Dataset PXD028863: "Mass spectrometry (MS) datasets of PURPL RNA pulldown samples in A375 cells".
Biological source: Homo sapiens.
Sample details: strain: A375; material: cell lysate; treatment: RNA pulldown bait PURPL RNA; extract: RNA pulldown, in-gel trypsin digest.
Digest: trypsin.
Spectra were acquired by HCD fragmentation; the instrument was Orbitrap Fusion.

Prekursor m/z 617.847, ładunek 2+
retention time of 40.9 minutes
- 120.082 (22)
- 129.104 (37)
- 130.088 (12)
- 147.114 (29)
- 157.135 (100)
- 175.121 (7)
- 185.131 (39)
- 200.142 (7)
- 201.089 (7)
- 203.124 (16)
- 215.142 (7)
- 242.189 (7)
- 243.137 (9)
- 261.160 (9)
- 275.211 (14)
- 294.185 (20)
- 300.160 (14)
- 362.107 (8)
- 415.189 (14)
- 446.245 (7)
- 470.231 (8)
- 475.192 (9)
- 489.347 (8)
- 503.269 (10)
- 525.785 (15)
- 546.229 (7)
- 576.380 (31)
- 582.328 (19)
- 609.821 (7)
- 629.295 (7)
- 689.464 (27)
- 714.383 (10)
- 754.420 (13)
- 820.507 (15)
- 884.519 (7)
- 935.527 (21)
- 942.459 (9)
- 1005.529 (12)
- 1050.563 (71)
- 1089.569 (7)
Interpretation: ALDDMISTLKK
Probability: 0.99
Formula: C53H95N13O18S
Calculated mass: 1233.6639 Da
Matched intensity: 72%
Backbone bonds with an ion: 9 of 10
Precursor neutral mass: 1233.679 Da
Order not shown by the fragments: T8-L9
Interpreted peaks: [(147.11, "y1+"), (275.21, "y2+"), (489.35, "y4+"), (576.38, "y5+"), (689.46, "y6+"), (820.51, "y7+"), (935.53, "y8+"), (1050.56, "y9+"), (525.79, "y9++"), (582.33, "y10++"), (185.13, "b2+"), (300.16, "b3+"), (415.19, "b4+"), (546.23, "b5+"), (129.10, "y1-H2O+"), (130.09, "y1-NH3+"), (157.14, "a2+"), (215.14, "int(TL)"), (242.19, "int(LK)"), (362.11, "int(DDM)"), (475.19, "int(LDDM)")]
Another precursor seems to contribute: MVNHFIAEFK (2+, m/z 618.32): y2+ 294.19, b5+ 629.30, y6+ 754.42, b8+ 942.46, y8+ 1005.53